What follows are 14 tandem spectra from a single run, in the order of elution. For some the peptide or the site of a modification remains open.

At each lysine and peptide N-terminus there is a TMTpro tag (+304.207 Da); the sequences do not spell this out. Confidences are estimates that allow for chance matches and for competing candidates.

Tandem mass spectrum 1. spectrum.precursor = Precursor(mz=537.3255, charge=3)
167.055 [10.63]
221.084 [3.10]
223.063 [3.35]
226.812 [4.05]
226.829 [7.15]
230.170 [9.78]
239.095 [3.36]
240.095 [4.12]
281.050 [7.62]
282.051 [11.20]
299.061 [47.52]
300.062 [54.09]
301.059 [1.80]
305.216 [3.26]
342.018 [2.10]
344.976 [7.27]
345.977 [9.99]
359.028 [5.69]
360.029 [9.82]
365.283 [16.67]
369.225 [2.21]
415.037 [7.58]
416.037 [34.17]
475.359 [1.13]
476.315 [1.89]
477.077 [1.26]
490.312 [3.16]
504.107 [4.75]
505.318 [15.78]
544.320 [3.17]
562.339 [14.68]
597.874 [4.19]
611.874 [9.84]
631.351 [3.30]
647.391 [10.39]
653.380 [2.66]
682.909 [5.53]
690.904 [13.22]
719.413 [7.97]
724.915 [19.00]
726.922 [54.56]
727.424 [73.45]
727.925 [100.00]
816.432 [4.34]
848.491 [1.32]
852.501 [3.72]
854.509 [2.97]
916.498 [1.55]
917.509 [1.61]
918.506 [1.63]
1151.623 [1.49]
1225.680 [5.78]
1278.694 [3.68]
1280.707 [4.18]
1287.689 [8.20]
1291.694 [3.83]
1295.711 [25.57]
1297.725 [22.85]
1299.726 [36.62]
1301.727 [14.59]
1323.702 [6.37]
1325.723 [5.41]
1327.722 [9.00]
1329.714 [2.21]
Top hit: GKGQSGVAAAR
Assignment confidence: 90%
Marked peaks: cleaved tag = 305.22; b4^2 = 490.31; y6 = 544.32; b6^2 = 562.34; b7^2 = 611.87; y7 = 631.35; b8^2 = 647.39; b9^2 = 682.91; y9 = 816.43

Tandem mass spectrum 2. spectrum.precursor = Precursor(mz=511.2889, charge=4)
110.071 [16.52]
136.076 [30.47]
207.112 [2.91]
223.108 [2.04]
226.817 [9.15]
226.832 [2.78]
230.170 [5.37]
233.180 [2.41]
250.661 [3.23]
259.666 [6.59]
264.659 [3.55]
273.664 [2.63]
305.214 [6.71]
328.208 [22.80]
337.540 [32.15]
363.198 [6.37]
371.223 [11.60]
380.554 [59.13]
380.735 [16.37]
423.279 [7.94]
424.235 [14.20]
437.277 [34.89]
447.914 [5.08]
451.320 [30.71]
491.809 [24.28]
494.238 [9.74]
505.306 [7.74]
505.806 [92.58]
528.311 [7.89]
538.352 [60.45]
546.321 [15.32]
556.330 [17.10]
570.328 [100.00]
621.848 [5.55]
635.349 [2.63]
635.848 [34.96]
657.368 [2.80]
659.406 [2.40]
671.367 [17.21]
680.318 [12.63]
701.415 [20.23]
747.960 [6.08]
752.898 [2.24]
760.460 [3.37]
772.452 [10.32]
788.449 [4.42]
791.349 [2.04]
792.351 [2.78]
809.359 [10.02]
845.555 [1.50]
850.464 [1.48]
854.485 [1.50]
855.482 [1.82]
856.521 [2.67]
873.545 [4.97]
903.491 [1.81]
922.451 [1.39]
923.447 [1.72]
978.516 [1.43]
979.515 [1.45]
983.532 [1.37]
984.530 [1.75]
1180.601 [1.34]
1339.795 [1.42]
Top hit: IRGELHEMAYSK
Assignment confidence: 99%
Marked peaks: imm H = 110.07; imm Y = 136.08; cleaved tag = 305.21; b6^3 = 337.54; b7^3 = 380.55; b4^2 = 380.74; b8^3 = 424.24; b5^2 = 437.28; b9^3 = 447.91; y1 = 451.32; b6^2 = 505.81; y2 = 538.35; b7^2 = 570.33; b8^2 = 635.85; b9^2 = 671.37; y3 = 701.42; b10^2 = 752.90; b4 = 760.46; y4 = 772.45; a5 = 845.56; b5-17 = 856.52; b5 = 873.55; y5 = 903.49

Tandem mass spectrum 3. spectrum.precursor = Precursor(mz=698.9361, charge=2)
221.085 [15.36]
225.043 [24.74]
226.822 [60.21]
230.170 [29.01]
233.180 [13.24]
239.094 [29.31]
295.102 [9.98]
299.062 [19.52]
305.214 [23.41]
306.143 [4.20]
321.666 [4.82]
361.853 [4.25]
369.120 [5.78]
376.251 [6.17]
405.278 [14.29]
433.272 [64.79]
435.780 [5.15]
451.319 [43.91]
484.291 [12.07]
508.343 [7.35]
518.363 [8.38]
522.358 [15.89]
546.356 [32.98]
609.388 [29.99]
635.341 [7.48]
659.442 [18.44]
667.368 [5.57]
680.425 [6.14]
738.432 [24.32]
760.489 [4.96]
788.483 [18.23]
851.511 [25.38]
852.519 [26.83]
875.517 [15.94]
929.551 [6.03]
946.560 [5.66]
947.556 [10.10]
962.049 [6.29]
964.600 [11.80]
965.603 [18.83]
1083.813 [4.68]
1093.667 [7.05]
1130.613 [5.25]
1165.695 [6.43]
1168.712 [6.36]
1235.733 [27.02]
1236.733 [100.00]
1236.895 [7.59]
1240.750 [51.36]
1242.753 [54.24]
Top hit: QILESAK
Assignment confidence: 99%
Marked peaks: cleaved tag = 305.21; a1 = 405.28; b1 = 433.27; y1 = 451.32; a2 = 518.36; y2 = 522.36; b2 = 546.36; y3 = 609.39; b3 = 659.44; y4 = 738.43; a4 = 760.49; b4 = 788.48; y5 = 851.51; y5 isotope = 852.52; b5 = 875.52; b6 = 946.56; y6 = 964.60

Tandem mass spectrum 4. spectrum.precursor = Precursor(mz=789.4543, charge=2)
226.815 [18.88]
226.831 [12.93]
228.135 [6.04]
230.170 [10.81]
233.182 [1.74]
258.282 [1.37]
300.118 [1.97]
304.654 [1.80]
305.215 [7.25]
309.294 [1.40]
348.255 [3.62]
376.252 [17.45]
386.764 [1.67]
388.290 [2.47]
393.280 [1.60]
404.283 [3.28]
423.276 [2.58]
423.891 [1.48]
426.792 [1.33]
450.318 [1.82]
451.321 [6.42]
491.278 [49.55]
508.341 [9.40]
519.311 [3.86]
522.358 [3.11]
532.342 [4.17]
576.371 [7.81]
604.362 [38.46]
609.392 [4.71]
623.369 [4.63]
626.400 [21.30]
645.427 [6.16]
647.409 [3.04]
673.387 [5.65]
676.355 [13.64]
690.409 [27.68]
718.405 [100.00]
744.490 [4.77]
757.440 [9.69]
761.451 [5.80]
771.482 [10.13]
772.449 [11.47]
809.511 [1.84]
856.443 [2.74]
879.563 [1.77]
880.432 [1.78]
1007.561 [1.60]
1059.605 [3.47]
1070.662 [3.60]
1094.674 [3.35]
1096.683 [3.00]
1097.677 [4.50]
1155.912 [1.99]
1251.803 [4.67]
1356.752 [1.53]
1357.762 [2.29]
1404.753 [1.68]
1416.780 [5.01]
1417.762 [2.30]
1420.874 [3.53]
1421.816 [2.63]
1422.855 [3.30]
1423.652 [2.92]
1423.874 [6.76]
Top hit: VDSYSITGK
Assignment confidence: 90%
Marked peaks: cleaved tag = 305.22; b1 = 404.28; y1 = 451.32; y2 = 508.34; b2 = 519.31; y3 = 609.39; y5 = 809.51; b5 = 856.44; y7 = 1059.61

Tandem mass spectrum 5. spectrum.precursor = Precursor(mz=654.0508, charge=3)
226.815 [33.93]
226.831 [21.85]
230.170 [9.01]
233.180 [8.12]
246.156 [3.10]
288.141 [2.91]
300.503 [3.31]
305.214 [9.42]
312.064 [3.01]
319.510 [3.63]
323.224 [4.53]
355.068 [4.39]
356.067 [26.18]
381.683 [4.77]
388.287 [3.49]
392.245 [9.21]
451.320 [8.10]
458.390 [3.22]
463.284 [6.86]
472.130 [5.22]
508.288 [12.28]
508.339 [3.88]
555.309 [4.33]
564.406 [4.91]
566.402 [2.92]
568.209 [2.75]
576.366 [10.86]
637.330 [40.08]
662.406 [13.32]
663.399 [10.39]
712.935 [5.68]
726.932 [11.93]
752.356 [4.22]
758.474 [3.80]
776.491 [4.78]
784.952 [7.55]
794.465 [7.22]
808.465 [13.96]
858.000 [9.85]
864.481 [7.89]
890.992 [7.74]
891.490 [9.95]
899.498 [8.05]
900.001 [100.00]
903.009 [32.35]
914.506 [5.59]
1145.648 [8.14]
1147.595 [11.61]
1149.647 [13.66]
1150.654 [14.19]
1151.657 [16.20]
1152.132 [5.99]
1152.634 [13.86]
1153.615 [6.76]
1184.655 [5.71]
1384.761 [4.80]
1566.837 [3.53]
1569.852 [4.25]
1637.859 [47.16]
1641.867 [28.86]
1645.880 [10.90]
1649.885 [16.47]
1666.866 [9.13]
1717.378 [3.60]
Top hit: SALSIKDEYVAR
Assignment confidence: 99%
Marked peaks: y2 = 246.16; cleaved tag = 305.21; b1 = 392.25; b2 = 463.28; y4 = 508.29; b3 = 576.37; y5 = 637.33; b7^2 = 662.41; b4 = 663.40; b8^2 = 726.93; y6 = 752.36; b5-18 = 758.47; b5 = 776.49; y11^2 = 784.95; b9^2 = 808.47; b10^2 = 858.00; y7 = 1184.66; y9 = 1384.76

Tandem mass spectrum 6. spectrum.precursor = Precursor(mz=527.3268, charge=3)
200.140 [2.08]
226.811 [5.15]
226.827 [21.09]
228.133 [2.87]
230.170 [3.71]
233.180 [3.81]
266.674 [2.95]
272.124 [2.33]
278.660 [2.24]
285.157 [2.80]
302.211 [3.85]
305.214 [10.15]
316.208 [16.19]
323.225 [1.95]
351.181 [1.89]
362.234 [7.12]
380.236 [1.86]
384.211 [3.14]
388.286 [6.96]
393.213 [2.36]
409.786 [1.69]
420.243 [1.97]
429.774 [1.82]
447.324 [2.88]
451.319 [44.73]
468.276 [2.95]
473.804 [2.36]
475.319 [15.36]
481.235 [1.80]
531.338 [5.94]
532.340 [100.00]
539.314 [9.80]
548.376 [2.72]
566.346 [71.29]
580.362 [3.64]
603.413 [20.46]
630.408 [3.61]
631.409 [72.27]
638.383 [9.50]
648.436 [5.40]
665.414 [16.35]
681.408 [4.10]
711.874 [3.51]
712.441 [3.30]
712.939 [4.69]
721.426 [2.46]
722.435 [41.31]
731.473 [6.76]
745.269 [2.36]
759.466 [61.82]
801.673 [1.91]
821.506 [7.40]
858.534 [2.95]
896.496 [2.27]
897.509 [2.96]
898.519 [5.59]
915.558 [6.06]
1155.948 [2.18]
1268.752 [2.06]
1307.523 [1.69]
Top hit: GIGVQVGVDK
Assignment confidence: 50%
Alternative assignments: GLGVQVGVDK (confidence 50%)
Marked peaks for the first candidate: VQ-28 internal = 200.14; VQ internal = 228.13; GVD internal = 272.12; GVQ internal = 285.16; cleaved tag = 305.21; b1 = 362.23; a2 = 447.32; y1 = 451.32; b2 = 475.32; b3 = 532.34; y2 = 566.35; a4 = 603.41; b4 = 631.41; y3 = 665.41; y4 = 722.44; a5 = 731.47; b5 = 759.47; y5 = 821.51; b6 = 858.53; b7 = 915.56

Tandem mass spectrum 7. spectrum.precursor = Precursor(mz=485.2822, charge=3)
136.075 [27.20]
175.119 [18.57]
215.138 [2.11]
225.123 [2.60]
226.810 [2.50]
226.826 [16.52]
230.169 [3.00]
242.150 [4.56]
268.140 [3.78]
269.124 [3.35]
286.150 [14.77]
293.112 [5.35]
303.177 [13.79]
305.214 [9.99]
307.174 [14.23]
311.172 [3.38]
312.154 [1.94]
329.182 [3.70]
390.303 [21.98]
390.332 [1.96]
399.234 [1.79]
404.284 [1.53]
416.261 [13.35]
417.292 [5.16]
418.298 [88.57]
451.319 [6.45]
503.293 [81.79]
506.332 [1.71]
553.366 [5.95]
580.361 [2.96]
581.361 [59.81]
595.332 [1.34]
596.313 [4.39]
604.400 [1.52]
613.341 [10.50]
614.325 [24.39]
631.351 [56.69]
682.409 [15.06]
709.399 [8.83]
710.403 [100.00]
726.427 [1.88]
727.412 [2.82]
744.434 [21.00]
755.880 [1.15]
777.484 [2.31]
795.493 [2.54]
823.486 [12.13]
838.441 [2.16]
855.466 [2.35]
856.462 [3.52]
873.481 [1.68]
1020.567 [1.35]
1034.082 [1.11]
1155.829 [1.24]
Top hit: IYELQSIQR
Assignment confidence: 99%
Marked peaks: imm Y = 136.08; y1 = 175.12; LQ internal = 242.15; y2-17 = 286.15; YE internal = 293.11; y2 = 303.18; cleaved tag = 305.21; y5-18^2 = 307.17; LQS-18 internal = 311.17; LQS internal = 329.18; a1 = 390.30; y3-17 = 399.23; y3 = 416.26; b1 = 418.30; y4 = 503.29; a2 = 553.37; b2 = 581.36; y5-18 = 613.34; y5-17 = 614.33; y5 = 631.35; a3 = 682.41; b3 = 710.40; y6-18 = 726.43; y6-17 = 727.41; y6 = 744.43; a4 = 795.49; b4 = 823.49; y7-18 = 855.47; y7 = 873.48; b6-18 = 1020.57

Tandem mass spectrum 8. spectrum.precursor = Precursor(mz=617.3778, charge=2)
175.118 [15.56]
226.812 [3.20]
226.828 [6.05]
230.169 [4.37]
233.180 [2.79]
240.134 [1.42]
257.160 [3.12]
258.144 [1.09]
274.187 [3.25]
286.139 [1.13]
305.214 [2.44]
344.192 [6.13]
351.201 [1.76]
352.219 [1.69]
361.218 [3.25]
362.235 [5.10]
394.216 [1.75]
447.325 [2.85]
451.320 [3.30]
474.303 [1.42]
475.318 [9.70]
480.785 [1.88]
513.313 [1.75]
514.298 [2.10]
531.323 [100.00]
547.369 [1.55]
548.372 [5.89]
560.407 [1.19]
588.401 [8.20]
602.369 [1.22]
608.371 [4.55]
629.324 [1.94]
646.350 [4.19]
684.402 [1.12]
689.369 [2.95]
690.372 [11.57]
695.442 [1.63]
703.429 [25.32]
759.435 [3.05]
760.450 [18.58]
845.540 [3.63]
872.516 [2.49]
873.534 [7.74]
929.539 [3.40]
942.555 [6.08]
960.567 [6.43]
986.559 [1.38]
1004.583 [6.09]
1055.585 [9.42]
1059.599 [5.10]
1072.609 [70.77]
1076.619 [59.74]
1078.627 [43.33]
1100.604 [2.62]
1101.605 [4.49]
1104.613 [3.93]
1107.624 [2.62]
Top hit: GLIDGISVR
Assignment confidence: 99%
Marked peaks: y1 = 175.12; GIS-18 internal = 240.13; y2-17 = 257.16; GIS internal = 258.14; y2 = 274.19; IDG internal = 286.14; cleaved tag = 305.21; y3-17 = 344.19; y3 = 361.22; b1 = 362.24; a2 = 447.33; y4 = 474.30; b2 = 475.32; y5-18 = 513.31; y5-17 = 514.30; y5 = 531.32; a3 = 560.41; b3 = 588.40; parent-18^2 = 608.37; y6-17 = 629.32; y6 = 646.35; b4 = 703.43; y7 = 759.44; b5 = 760.45; a6 = 845.54; y8 = 872.52; b6 = 873.53; b7-18 = 942.56; b7 = 960.57

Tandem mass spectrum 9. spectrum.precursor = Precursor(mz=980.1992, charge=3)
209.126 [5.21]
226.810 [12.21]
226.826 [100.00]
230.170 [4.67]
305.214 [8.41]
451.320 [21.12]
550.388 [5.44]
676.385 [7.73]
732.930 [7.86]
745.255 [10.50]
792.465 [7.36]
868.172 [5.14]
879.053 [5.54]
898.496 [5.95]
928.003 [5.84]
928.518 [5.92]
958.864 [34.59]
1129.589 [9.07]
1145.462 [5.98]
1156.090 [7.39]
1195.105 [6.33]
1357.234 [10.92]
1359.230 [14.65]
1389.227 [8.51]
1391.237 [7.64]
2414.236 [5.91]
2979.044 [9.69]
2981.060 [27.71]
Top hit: EIELENKFENM(ox)GAQMVK
Assignment confidence: 85%
Alternative assignments: EIELENKFENMGAQM(ox)VK (confidence 5%)
Marked peaks for the first candidate: cleaved tag = 305.21; y1 = 451.32; y2 = 550.39; b3 = 676.39; b7^2 = 732.93; y4-17 = 792.47; b10^2 = 928.00; parent-64^3 = 958.86; b14^2 = 1129.59; b15^2 = 1195.11

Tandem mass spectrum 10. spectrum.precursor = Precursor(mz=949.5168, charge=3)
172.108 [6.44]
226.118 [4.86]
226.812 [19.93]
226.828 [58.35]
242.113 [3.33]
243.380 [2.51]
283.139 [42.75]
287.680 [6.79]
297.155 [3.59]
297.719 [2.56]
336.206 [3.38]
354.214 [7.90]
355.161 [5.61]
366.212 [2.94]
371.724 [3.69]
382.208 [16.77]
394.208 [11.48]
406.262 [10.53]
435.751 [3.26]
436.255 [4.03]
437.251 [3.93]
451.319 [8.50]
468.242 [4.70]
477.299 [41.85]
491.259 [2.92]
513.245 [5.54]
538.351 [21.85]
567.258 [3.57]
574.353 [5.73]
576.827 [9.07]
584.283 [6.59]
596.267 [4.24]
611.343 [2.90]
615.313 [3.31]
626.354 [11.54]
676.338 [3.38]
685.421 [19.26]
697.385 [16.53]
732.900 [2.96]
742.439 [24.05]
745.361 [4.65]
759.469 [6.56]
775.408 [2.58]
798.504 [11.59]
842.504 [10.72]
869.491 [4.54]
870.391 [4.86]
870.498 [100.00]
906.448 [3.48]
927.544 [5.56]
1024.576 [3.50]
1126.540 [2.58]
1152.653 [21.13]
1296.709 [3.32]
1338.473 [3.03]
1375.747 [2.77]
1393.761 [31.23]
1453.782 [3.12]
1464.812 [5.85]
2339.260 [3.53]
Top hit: TAPPAQPGQVMAPGSPQELFSK
Assignment confidence: 99%
Marked peaks: QP internal = 226.12; PGS internal = 242.11; QPG internal = 283.14; PAQ internal = 297.16; PQE internal = 355.16; PGQV internal = 382.21; PPAQ internal = 394.21; b1 = 406.26; y1 = 451.32; PQEL internal = 468.24; b2 = 477.30; PPAQP internal = 491.26; PGQVM internal = 513.25; y2 = 538.35; b3 = 574.35; y7^2 = 576.83; PGQVMA internal = 584.28; PGSPQE internal = 596.27; y8-18^2 = 611.34; PQELF internal = 615.31; y3 = 685.42; y10^2 = 697.39; y11^2 = 732.90; b5 = 742.44; y4 = 798.50; a6 = 842.50; b6 = 870.50; y5 = 927.54; b8 = 1024.58; y9 = 1296.71; y10-18 = 1375.75; y10 = 1393.76; b12 = 1453.78; y11 = 1464.81

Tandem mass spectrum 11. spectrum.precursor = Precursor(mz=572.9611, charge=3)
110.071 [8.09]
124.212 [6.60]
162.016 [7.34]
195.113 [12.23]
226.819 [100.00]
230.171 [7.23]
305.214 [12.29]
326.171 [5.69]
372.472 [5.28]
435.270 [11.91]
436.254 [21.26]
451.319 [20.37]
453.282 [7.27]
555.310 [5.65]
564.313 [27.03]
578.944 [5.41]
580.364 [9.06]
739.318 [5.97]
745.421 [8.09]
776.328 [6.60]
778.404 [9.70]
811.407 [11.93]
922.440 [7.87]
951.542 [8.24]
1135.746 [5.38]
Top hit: MQVDQGGFDFLR
Assignment confidence: 90%
Marked peaks: cleaved tag = 305.21; y3 = 435.27; b1 = 436.25; b2 = 564.31; b4 = 778.40; y7 = 811.41; y8-17 = 922.44

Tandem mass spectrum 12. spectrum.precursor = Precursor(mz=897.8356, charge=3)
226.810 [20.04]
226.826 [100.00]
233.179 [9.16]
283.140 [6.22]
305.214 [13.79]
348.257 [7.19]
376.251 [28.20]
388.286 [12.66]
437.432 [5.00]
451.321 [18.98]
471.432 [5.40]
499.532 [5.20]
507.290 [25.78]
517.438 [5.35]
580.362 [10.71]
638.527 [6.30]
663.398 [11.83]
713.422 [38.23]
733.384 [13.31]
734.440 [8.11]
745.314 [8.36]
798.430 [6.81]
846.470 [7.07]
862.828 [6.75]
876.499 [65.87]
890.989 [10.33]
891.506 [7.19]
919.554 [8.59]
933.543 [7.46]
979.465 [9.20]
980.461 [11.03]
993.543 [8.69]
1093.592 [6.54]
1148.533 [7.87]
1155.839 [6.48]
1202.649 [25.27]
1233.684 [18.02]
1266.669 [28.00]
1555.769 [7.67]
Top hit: AMPELFKPEEIAM(ox)EK
Assignment confidence: 99%
Marked peaks: cleaved tag = 305.21; a1 = 348.26; b1 = 376.25; y1 = 451.32; b2 = 507.29; y2 = 580.36; y3-64 = 663.40; b7^2 = 713.42; b4 = 733.38; y4 = 798.43; b5 = 846.47; parent-64^3 = 876.50; b10^2 = 890.99; PELFK internal = 919.55; b6 = 993.54; y8-64 = 1202.65; y8 = 1266.67

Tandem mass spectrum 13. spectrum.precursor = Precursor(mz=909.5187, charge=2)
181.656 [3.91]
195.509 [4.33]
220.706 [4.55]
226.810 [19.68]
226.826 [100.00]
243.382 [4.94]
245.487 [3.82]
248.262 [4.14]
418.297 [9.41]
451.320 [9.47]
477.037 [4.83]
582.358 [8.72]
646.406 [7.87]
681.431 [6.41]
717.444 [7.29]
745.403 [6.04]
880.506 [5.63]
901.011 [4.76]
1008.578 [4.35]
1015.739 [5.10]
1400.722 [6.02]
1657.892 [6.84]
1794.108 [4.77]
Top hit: IIDAYQEVMK
Assignment confidence: 99%
Marked peaks: b1 = 418.30; y1 = 451.32; y2 = 582.36; b3 = 646.41; y3 = 681.43; b4 = 717.44; b5 = 880.51; parent-17^2 = 901.01; y9 = 1400.72

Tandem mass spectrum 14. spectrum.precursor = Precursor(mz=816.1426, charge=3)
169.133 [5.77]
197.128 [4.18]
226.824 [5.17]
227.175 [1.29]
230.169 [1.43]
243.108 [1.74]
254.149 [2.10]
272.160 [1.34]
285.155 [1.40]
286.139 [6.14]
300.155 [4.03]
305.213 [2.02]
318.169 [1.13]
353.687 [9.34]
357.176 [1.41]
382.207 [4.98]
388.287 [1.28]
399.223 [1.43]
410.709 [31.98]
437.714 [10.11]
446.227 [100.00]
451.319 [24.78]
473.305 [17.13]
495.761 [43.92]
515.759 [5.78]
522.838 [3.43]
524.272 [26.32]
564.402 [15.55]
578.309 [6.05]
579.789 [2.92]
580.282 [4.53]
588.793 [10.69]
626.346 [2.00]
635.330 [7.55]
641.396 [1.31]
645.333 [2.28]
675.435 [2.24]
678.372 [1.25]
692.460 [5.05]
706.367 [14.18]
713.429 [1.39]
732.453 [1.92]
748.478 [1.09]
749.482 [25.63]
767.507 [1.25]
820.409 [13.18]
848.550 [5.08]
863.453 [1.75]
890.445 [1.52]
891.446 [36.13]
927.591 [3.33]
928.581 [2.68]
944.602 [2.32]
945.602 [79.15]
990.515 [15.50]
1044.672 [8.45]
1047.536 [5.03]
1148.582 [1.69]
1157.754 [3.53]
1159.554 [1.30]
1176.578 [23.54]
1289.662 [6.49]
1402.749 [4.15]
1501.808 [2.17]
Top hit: DASGANAVGEILVPVGQLK
Assignment confidence: 99%
Marked peaks: VP-28 internal = 169.13; VP internal = 197.13; IL internal = 227.18; GAN internal = 243.11; PVG internal = 254.15; NAV internal = 285.16; VGE internal = 286.14; GEI internal = 300.16; cleaved tag = 305.21; AVGE internal = 357.18; PVGQ internal = 382.21; VGEI internal = 399.22; y1 = 451.32; y6^2 = 473.31; y7^2 = 522.84; y2 = 564.40; b3 = 578.31; b4 = 635.33; y3-17 = 675.44; a5 = 678.37; y3 = 692.46; b5 = 706.37; y4-17 = 732.45; y4 = 749.48; b6 = 820.41; y5 = 848.55; a7 = 863.45; b7 = 891.45; y6-17 = 928.58; y6 = 945.60; b8 = 990.52; y7 = 1044.67; b9 = 1047.54; a10 = 1148.58; y8 = 1157.75; b10-17 = 1159.55; b10 = 1176.58; b11 = 1289.66; b12 = 1402.75; b13 = 1501.81

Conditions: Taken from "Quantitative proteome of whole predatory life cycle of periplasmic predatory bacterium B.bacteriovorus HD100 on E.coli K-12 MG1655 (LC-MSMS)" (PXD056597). Sample: Bdellovibrio bacteriovorus HD100. Cell pellets boiled in SDS/DTT, SP3 cleanup, trypsin digestion, TMTpro 18-plex labelling with pooled reference, high-pH reversed-phase prefractionation into 9 pools, nano-LC C18 DDA on Orbitrap with HCD. Proteins were subjected to digestion with trypsin. The instrument was Orbitrap Fusion Lumos.